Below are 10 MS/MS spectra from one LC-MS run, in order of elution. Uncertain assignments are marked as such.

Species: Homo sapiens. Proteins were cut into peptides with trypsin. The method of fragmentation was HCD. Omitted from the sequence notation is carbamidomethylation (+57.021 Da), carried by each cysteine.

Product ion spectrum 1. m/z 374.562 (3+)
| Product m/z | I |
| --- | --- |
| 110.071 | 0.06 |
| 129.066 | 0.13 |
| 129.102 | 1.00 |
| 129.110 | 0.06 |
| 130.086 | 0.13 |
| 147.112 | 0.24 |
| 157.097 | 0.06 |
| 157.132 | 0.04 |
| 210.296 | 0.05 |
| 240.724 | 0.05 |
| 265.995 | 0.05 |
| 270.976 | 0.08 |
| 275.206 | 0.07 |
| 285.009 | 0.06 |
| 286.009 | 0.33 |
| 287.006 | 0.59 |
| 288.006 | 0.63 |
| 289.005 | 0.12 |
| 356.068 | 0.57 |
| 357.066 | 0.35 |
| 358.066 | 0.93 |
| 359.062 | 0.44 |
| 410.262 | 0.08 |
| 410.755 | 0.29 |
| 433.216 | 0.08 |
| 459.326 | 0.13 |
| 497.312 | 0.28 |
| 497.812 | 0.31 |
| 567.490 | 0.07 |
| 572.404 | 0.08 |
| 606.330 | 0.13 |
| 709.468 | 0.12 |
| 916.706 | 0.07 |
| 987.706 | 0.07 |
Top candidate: QRKSYRRK - 90%
Protein's organism: Homo sapiens | Observed mass: 1120.664 Da
Ion assignments:
m/z 129.102: y(1)-H2O
m/z 130.086: y(1)-NH3
m/z 147.112: y(1)
m/z 497.312: y(7)(2+)
m/z 497.812: y(7)(2+)+i

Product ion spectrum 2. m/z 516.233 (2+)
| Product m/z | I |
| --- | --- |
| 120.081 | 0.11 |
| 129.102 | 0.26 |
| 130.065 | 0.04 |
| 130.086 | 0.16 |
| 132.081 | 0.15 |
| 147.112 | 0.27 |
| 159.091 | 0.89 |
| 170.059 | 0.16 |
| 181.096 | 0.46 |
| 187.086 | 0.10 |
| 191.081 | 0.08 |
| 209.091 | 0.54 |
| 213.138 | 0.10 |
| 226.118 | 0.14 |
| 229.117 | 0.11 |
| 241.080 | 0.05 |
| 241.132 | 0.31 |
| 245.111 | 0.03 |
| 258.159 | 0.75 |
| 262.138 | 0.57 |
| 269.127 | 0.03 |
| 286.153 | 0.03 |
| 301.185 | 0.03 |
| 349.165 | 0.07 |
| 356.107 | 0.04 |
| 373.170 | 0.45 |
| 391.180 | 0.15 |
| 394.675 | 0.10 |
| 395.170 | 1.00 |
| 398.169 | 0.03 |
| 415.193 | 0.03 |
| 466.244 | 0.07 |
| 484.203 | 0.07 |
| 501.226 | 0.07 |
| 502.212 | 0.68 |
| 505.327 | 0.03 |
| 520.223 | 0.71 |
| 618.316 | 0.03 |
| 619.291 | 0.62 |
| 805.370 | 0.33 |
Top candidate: EPWVEQ[Deamidated]DK - 99%
Protein's organism: Homo sapiens | Observed mass: 1030.451 Da
Ion assignments:
m/z 129.102: y(1)-H2O
m/z 130.086: y(1)-NH3
m/z 147.112: y(1)
m/z 159.091: imm(W)
m/z 209.091: b(2)-H2O
m/z 229.117: internal VE
m/z 245.111: y(2)-NH3
m/z 258.159: internal WV-CO
m/z 262.138: y(2)
m/z 286.153: internal WV
m/z 373.170: y(3)-H2O
m/z 391.180: y(3)
m/z 394.675: y(6)-NH3(2+)
m/z 395.170: b(3)-H2O
m/z 415.193: internal WVE
m/z 502.212: y(4)-H2O
m/z 520.223: y(4)
m/z 619.291: y(5)
m/z 805.370: y(6)

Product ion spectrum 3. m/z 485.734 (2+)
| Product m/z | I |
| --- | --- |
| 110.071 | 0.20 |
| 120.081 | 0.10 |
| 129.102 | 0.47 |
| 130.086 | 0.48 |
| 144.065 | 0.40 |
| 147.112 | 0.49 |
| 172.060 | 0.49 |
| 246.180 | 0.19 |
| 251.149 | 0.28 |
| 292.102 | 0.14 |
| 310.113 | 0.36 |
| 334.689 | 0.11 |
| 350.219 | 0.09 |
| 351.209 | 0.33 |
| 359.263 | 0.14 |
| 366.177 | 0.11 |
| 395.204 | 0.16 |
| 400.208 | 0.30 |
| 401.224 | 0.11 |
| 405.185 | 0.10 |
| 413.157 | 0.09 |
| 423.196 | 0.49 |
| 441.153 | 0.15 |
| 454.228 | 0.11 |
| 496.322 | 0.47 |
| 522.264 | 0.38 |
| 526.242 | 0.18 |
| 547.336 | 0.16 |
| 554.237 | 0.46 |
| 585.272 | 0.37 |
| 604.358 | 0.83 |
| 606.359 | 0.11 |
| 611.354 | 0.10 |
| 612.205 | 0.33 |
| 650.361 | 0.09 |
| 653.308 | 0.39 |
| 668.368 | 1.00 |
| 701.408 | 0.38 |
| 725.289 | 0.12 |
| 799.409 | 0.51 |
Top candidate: [Acetyl]-EMGDHLVK - 99%
Protein's organism: Homo sapiens | Observed mass: 969.453 Da
Ion assignments:
m/z 110.071: imm(H)
m/z 129.102: y(1)-H2O
m/z 130.086: y(1)-NH3
m/z 144.065: a(1)
m/z 147.112: y(1)
m/z 172.060: b(1)
m/z 246.180: y(2)
m/z 251.149: internal HL
m/z 310.113: internal GDH
m/z 334.689: y(6)(2+)
m/z 350.219: internal HLV
m/z 359.263: y(3)
m/z 366.177: internal DHL
m/z 400.208: y(7)(2+)
m/z 423.196: internal GDHL
m/z 441.153: internal MGDH
m/z 496.322: y(4)
m/z 611.354: y(5)
m/z 612.205: b(5)
m/z 650.361: y(6)-H2O
m/z 668.368: y(6)
m/z 725.289: b(6)
m/z 799.409: y(7)

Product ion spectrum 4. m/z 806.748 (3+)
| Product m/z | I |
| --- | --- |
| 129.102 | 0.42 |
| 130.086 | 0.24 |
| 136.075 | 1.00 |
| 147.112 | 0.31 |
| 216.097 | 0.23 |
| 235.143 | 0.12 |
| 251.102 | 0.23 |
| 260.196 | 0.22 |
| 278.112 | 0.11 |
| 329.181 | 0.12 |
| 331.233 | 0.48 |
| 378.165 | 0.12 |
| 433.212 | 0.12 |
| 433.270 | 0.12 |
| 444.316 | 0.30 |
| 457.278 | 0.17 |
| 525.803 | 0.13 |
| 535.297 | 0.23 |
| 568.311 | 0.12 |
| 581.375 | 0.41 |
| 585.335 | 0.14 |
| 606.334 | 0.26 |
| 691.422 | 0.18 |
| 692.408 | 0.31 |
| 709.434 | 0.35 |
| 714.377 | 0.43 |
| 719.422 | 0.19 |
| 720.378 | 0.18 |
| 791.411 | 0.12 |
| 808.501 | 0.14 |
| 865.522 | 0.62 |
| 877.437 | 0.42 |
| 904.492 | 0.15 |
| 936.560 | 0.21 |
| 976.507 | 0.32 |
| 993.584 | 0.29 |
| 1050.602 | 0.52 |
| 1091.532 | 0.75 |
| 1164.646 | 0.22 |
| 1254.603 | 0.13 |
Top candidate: KSQIQEYVDYNGGAGVQHIALK - 99%
Protein's organism: Homo sapiens | Observed mass: 2417.222 Da
Ion assignments:
m/z 129.102: y(1)-H2O
m/z 130.086: y(1)-NH3
m/z 136.075: imm(Y)
m/z 147.112: y(1)
m/z 216.097: internal SQ
m/z 260.196: y(2)
m/z 278.112: internal YN
m/z 329.181: internal SQI
m/z 331.233: y(3)
m/z 378.165: internal YVD
m/z 444.316: y(4)
m/z 457.278: b(4)
m/z 525.803: y(11)(2+)
m/z 568.311: b(5)-NH3
m/z 581.375: y(5)
m/z 585.335: b(5)
m/z 692.408: y(6)-NH3
m/z 709.434: y(6)
m/z 714.377: b(6)
m/z 808.501: y(7)
m/z 865.522: y(8)
m/z 877.437: b(7)
m/z 936.560: y(9)
m/z 976.507: b(8)
m/z 993.584: y(10)
m/z 1050.602: y(11)
m/z 1091.532: b(9)
m/z 1164.646: y(12)
m/z 1254.603: b(10)

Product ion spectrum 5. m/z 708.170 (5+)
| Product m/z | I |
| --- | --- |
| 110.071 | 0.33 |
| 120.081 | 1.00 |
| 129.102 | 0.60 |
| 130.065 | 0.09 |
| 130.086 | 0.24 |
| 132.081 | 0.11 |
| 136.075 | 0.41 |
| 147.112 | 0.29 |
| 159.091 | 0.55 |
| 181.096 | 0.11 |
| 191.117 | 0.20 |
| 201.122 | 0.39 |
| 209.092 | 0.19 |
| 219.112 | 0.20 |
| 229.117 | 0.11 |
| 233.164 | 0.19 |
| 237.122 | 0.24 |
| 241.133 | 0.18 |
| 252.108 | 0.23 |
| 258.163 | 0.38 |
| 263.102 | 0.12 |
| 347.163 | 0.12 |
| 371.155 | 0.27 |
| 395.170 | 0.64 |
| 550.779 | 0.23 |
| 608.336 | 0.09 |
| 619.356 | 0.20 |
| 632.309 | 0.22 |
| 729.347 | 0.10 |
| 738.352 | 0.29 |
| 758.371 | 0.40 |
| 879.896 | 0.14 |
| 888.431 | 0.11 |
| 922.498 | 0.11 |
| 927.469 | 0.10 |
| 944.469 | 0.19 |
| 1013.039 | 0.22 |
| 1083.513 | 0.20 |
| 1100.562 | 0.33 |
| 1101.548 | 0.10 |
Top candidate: [Carbamyl]-EPWVEQDKFGKVKFAVLQTYGDTTHTLVEK - 25% or EPWVEQDK[Carbamyl]FGKVKFAVLQTYGDTTHTLVEK - 15% or EPWVEQDKFGK[Carbamyl]VKFAVLQTYGDTTHTLVEK - 10% or EPWVEQDKFGKVK[Carbamyl]FAVLQTYGDTTHTLVEK - 10%
Observed mass: 3535.814 Da
Ion assignments (top candidate):
m/z 110.071: imm(H)
m/z 120.081: imm(F)
m/z 129.102: y(1)-H2O
m/z 130.086: y(1)-NH3
m/z 136.075: imm(Y)
m/z 147.112: y(1)
m/z 159.091: imm(W)
m/z 191.117: internal FA-CO
m/z 201.122: internal VE-CO
m/z 219.112: internal FA
m/z 229.117: internal VE
m/z 550.779: y(10)(2+)
m/z 632.309: y(11)(2+)
m/z 738.352: y(13)-NH3(2+)
m/z 1083.513: y(10)-NH3
m/z 1100.562: y(10)

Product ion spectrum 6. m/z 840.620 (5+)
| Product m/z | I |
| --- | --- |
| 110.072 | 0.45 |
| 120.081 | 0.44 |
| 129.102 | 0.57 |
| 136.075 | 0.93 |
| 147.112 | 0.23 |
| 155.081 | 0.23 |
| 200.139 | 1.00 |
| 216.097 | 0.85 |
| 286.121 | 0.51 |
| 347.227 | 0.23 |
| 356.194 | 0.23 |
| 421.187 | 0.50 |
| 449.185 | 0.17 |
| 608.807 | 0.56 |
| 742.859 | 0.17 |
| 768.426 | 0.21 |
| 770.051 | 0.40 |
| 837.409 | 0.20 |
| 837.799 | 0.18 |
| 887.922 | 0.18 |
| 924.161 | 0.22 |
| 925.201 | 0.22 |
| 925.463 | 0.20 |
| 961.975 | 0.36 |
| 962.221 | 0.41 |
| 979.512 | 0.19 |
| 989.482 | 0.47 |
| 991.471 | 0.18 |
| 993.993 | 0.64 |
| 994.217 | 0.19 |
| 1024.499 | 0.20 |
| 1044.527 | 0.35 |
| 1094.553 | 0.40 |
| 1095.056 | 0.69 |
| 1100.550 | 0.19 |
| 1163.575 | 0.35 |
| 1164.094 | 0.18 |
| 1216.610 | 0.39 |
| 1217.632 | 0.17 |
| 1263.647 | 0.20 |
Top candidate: NLQFHRFWSVDDTQVHTEYSSLRSIVVANYEESIK isolated at M+1 - 50% or NLQFHRFWSVDDTQVHTEYSSLRSIVVAN[Deamidated]YEESIK - 5%
Observed mass: 4198.064 Da (M+1 peak)
Ion assignments (top candidate):
m/z 110.072: imm(H)
m/z 120.081: imm(F)
m/z 129.102: y(1)-H2O
m/z 136.075: imm(Y)
m/z 147.112: y(1)
m/z 200.139: a(2)
m/z 347.227: y(3)
m/z 356.194: b(3)
m/z 421.187: internal FWS
m/z 608.807: b(9)(2+)
m/z 887.922: b(14)(2+)
m/z 925.463: b(7)-H2O
m/z 979.512: y(17)(2+)
m/z 1094.553: y(19)(2+)
m/z 1095.056: y(19)(2+)+i
m/z 1216.610: b(9)

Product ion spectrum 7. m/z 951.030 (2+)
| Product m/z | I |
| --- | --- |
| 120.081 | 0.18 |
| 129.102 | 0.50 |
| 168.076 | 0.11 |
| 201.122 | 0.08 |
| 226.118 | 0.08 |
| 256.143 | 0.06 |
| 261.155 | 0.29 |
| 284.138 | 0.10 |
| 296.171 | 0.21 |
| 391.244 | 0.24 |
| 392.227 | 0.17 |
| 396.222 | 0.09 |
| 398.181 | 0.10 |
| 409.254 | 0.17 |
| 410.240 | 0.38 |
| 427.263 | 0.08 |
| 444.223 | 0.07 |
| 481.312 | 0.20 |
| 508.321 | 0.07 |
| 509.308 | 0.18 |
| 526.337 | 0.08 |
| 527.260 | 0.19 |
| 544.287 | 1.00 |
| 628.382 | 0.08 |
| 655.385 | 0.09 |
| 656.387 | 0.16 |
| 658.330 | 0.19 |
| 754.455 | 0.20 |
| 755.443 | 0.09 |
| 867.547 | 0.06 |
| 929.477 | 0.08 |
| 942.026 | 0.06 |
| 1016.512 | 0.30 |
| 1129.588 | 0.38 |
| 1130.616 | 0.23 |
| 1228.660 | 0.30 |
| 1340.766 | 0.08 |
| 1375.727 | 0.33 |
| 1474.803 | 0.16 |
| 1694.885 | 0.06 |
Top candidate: QGKIVFVLSSALNPWNK - 99%
Protein's organism: Homo sapiens | Observed mass: 1900.045 Da
Ion assignments:
m/z 120.081: imm(F)
m/z 129.102: y(1)-H2O
m/z 168.076: b(2)-H2O
m/z 201.122: internal LS
m/z 256.143: internal PW-CO
m/z 261.155: y(2)
m/z 284.138: internal PW
m/z 296.171: b(3)-H2O
m/z 396.222: internal ALNP
m/z 398.181: internal NPW
m/z 409.254: b(4)-H2O
m/z 410.240: b(4)-NH3
m/z 427.263: b(4)
m/z 508.321: b(5)-H2O
m/z 509.308: b(5)-NH3
m/z 526.337: b(5)
m/z 527.260: y(4)-NH3
m/z 544.287: y(4)
m/z 655.385: b(6)-H2O
m/z 658.330: y(5)
m/z 754.455: b(7)-H2O
m/z 755.443: b(7)-NH3
m/z 867.547: b(8)-H2O
m/z 929.477: y(8)
m/z 942.026: prec-H2O(2+)
m/z 1016.512: y(9)
m/z 1129.588: y(10)
m/z 1228.660: y(11)
m/z 1340.766: b(13)-NH3
m/z 1375.727: y(12)
m/z 1474.803: y(13)

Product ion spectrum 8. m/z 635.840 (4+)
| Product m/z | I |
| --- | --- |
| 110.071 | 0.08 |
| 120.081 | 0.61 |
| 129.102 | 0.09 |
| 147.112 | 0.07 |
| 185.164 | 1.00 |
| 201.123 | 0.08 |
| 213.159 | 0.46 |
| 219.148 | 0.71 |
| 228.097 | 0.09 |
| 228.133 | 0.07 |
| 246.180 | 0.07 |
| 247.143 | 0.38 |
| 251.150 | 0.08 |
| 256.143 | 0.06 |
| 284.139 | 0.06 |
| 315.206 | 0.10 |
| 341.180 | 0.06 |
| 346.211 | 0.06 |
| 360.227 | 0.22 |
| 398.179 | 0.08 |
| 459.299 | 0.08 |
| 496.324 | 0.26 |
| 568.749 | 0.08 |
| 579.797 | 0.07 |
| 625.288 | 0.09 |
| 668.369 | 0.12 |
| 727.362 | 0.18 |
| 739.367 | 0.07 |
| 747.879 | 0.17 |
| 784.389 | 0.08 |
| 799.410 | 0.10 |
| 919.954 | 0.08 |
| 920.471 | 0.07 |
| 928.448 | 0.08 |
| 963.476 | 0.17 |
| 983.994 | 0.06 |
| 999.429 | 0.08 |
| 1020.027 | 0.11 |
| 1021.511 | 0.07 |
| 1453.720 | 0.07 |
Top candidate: [Carbamyl]-IVFVLSSALNPWNKEMGDHLVK - 90%
Protein's organism: Homo sapiens | Observed mass: 2539.331 Da
Ion assignments:
m/z 110.071: imm(H)
m/z 120.081: imm(F)
m/z 129.102: a(1)
m/z 147.112: y(1)
m/z 246.180: y(2)
m/z 346.211: internal VFV
m/z 360.227: internal FVL
m/z 398.179: internal NPW
m/z 496.324: y(4)
m/z 668.369: y(6)
m/z 727.362: y(12)(2+)
m/z 784.389: y(13)(2+)
m/z 799.410: y(7)
m/z 919.954: y(16)(2+)
m/z 928.448: y(8)
m/z 963.476: y(17)(2+)
m/z 1020.027: y(18)(2+)
m/z 1453.720: y(12)

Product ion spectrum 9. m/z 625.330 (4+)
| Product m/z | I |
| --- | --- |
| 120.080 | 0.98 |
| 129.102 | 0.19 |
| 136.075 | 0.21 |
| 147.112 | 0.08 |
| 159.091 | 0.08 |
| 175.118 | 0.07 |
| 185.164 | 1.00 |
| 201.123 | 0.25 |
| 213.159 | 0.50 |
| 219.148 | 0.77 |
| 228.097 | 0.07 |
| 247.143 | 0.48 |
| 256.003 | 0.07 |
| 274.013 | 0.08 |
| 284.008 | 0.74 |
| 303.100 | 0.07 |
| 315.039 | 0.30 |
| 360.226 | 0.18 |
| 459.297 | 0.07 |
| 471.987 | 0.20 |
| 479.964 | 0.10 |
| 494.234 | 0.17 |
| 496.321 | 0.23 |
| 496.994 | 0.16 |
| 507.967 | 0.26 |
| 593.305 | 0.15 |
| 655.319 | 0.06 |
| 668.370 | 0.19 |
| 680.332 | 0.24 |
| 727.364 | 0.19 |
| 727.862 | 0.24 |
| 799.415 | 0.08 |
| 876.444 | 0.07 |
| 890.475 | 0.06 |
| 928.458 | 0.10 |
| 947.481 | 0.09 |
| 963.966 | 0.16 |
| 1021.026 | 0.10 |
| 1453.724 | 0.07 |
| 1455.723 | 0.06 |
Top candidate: IVFVLSSALN[Deamidated]PWNKEMGDHLVK - 85% or IVFVLSSALNPWN[Deamidated]KEMGDHLVK - 5%
Protein's organism: Homo sapiens | Observed mass: 2497.291 Da
Ion assignments (top candidate):
m/z 120.080: imm(F)
m/z 129.102: y(1)-H2O
m/z 147.112: y(1)
m/z 159.091: imm(W)
m/z 185.164: a(2)
m/z 201.123: internal LS
m/z 213.159: b(2)
m/z 219.148: internal VF-CO
m/z 247.143: internal VF
m/z 360.226: b(3)
m/z 459.297: b(4)
m/z 496.321: y(4)
m/z 655.319: internal PWNKE
m/z 668.370: y(6)
m/z 727.364: y(12)(2+)
m/z 727.862: y(12)(2+)+i
m/z 799.415: y(7)
m/z 928.458: y(8)
m/z 963.966: y(17)(2+)
m/z 1453.724: y(12)

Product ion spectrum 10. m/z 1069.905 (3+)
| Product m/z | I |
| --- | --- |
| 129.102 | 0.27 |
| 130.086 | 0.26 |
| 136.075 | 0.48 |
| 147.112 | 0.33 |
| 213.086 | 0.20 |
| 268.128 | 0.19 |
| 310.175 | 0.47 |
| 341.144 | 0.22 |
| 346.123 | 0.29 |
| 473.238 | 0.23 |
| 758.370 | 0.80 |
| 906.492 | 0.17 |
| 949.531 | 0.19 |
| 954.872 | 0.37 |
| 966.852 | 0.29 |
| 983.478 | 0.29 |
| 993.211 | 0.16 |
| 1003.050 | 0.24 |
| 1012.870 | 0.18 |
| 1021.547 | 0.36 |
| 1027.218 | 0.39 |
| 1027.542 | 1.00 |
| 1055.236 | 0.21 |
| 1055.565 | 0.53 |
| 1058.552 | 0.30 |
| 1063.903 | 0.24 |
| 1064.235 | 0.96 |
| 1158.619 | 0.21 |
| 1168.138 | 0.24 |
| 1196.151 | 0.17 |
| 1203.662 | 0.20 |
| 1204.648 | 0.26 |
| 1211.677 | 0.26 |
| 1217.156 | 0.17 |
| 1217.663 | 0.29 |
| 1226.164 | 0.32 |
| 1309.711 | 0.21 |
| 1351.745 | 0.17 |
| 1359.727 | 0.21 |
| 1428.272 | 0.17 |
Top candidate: TEDIITAIRHLRERGLEFLSVPSTYYK - 60%
Observed mass: 3206.693 Da
Ion assignments:
m/z 129.102: y(1)-H2O
m/z 130.086: y(1)-NH3
m/z 136.075: imm(Y)
m/z 147.112: y(1)
m/z 213.086: b(2)-H2O
m/z 310.175: y(2)
m/z 346.123: b(3)
m/z 473.238: y(3)
m/z 758.370: y(6)
m/z 954.872: y(24)(3+)
m/z 993.211: y(25)(3+)
m/z 1063.903: prec-H2O(3+)
m/z 1064.235: prec-NH3(3+)
m/z 1217.156: b(21)-NH3(2+)
m/z 1217.663: b(21)-NH3(2+)+i
m/z 1309.711: y(22)-H2O(2+)
m/z 1359.727: b(24)-NH3(2+)